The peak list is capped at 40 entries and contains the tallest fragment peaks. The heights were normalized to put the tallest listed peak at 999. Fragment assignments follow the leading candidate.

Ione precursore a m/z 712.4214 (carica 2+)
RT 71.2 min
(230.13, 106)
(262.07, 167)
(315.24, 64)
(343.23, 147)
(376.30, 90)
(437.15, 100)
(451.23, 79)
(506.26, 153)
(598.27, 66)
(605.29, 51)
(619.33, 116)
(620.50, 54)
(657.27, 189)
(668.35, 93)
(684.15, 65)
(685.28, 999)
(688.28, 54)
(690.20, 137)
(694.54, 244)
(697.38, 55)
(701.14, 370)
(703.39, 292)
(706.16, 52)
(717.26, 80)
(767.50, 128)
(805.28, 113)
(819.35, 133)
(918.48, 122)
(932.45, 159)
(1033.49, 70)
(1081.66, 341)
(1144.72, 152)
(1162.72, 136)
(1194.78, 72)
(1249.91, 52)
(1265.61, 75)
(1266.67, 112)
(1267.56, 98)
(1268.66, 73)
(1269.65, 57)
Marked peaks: y9 at 1081.66; p-H2O++ at 703.39; y2 at 262.07; b6 at 932.45; b2 at 506.26; b8-H2O at 1144.72; b1 at 343.23; b8 at 1162.72; b5 at 819.35; y8 at 918.48; b3 at 619.33; y7 at 805.28; b7 at 1033.49; a1 at 315.24; b3 iso1 at 620.50; b4-H2O at 688.28; b9 at 1249.91; b4 at 706.16; y5 at 605.29
Rank 1: [TMT6plex]-LYLSLLTESR
Match probability: 99%
PTMs: a TMT 6/10/11-plex tag on the N-terminus
Calculated monoisotopic mass: 1422.8285 Da
Error: -0.2 ppm
Intensity explained: 43%
Bond coverage: 9 of 9
Protein: Splicing regulator ARVCF (ARVCF, O00192)
Organism: Homo sapiens
Order not shown by the fragments: none

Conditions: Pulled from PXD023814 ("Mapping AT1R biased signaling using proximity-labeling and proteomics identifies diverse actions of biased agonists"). In terms of species, the sample is from Homo sapiens. Recorded for this sample: material: cells (streptavidin-enriched proximity-labeled proteins); genotype: doxycycline-inducible AT1R-APEX overexpression; extract: biotin-streptavidin enrichment; method: TMT multiplexed labeling, Orbitrap. Digest: trypsin. Which fragmentation method? CID. Fragment m/z values are accurate only to about 0.5.